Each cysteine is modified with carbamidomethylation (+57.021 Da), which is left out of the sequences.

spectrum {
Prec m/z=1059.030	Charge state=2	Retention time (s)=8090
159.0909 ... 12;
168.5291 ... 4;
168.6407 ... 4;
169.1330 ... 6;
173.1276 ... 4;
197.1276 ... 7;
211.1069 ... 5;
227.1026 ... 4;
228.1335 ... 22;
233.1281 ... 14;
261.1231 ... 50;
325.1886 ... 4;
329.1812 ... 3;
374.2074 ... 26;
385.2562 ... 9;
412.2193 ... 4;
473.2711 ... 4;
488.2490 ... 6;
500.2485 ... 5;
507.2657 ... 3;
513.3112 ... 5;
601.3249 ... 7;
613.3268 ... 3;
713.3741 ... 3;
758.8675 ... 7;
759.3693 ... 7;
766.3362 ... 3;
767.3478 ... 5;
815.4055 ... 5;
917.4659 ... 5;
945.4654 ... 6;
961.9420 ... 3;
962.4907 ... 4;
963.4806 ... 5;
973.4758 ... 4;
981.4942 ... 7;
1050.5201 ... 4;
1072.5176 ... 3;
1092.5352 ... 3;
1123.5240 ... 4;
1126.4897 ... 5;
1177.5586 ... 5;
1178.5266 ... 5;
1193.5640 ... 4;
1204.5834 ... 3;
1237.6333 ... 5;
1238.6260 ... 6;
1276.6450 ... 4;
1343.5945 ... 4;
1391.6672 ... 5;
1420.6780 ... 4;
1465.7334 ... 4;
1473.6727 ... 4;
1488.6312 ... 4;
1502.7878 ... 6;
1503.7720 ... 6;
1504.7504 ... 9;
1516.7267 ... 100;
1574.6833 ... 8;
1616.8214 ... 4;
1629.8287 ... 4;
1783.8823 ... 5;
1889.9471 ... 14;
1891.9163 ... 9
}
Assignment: VQPYIPELMECMLQPLR
Chance of being right: 0.99
Could also be: n/a
Mods: only the fixed ones; Chemical formula: C94H153N23O26S3; Bonds covered: 8 of 16; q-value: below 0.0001; Neutral mass: 2116.045 Da; Stretches of unproven order: V1-Q2, P6-L8, M9-E10, C11-L13, P15-R17
Identified fragments: b2-NH3 = 211.1069; internal PE = 227.1026; b2 = 228.1335; internal PY-CO = 233.1281; internal PY = 261.1231; b3 = 325.1886; internal PYI = 374.2074; y3 = 385.2562; b4 = 488.2490; y4 = 513.3112; b5 = 601.3249; y12 2+ = 758.8675; y12 2+ M+1 = 759.3693; y13 2+ = 815.4055; y7 = 917.4659; y15 2+ = 945.4654; precursor-NH3 2+ = 1050.5201; y9 = 1177.5586; b11-NH3 = 1343.5945; b12-H2O = 1473.6727; y12 = 1516.7267; y13 = 1629.8287; y15 = 1889.9471

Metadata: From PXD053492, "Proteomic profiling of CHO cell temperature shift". Sample organism: Cricetulus griseus. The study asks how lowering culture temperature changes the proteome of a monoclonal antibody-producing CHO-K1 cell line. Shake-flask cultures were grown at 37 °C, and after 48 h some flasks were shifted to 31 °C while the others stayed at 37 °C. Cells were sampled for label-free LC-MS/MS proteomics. Proteolysis: trypsin. Fragmentation was carried out by HCD, with Orbitrap Eclipse as the instrument.